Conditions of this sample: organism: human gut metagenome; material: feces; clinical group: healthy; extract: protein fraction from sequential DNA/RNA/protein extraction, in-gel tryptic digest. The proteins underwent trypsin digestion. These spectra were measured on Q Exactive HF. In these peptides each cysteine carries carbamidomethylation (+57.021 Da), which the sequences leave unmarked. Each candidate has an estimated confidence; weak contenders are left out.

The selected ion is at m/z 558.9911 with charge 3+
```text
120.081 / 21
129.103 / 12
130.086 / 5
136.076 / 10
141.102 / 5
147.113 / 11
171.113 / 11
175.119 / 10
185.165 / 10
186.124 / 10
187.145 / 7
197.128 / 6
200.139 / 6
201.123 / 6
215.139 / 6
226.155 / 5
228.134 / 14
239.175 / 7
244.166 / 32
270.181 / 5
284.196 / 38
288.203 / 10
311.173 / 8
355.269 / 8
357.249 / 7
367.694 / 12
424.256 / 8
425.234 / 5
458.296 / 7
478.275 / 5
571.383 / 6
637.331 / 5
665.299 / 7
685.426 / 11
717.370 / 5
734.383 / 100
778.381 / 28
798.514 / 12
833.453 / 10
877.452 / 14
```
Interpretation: IGAHVENGVLNITLPK (0.99)
Modifications: none
Monoisotopic mass: 1673.9465 Da
Error: +3.0 ppm
Share of listed intensity explained: 34%
Cleavages seen: 10 of 15
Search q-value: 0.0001
Precursor neutral mass: 1673.951 Da
Annotated peaks: 244.166 -> y2 | 778.381 -> b8 | 877.452 -> b9 | 798.514 -> y7 | 129.103 -> y1-H2O | 685.426 -> y6 | 171.113 -> b2 | 147.113 -> y1 | 357.249 -> y3 | 458.296 -> y4 | 571.383 -> y5 | 270.181 -> GVL internal | 130.086 -> y1-NH3 | 478.275 -> b5 | 226.155 -> y2-H2O